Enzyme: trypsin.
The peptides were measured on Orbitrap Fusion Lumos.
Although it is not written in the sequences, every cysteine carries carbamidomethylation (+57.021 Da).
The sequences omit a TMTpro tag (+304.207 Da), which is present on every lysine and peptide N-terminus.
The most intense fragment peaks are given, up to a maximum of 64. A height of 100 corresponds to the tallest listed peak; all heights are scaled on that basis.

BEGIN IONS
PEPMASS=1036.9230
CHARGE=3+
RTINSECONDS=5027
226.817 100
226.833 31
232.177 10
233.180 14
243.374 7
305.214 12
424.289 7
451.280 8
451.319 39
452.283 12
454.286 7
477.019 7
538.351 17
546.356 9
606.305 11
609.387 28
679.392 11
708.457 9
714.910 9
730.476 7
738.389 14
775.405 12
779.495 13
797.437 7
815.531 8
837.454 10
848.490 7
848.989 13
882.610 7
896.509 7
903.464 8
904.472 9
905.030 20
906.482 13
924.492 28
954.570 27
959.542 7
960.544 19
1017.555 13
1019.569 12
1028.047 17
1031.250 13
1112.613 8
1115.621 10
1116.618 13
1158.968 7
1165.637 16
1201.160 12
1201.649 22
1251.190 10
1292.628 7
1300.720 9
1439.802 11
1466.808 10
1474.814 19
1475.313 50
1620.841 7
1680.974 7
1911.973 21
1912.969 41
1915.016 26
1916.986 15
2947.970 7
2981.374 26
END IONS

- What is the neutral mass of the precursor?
  Taking the proton mass 1.00728 off the m/z and then multiplying by 3 gives 3107.747 Da.

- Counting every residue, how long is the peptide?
  Length: 25 residues.

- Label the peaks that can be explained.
  cleaved tag at 305.214, y1 at 451.319, y2 at 538.351, b3 at 546.356, y3 at 609.387, b10++ at 679.392, y4 at 708.457, b11++ at 714.910, b5 at 730.476, y5 at 779.495, b14++ at 848.490, b14++ iso1 at 848.989, b15-NH3++ at 896.509, b15++ at 905.030, b16++ at 954.570, prec-NH3+++ at 1031.250, b20++ at 1165.637, b21++ at 1201.160, y9 at 1201.649, y10 at 1300.720

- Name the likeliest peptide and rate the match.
  * GALALVERNEAPLGIVYGSDAVASK | 0.99

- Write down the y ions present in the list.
  y1, y2, y3, y4, y5, y9 and y10.

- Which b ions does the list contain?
  b3, b5, b10, b11, b14, b15, b16, b20 and b21.

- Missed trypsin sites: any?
  The sequence shows 1: after R8.

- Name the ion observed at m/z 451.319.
  Assignment for m/z 451.319: y1, i.e. the last residue (K), charge 1+.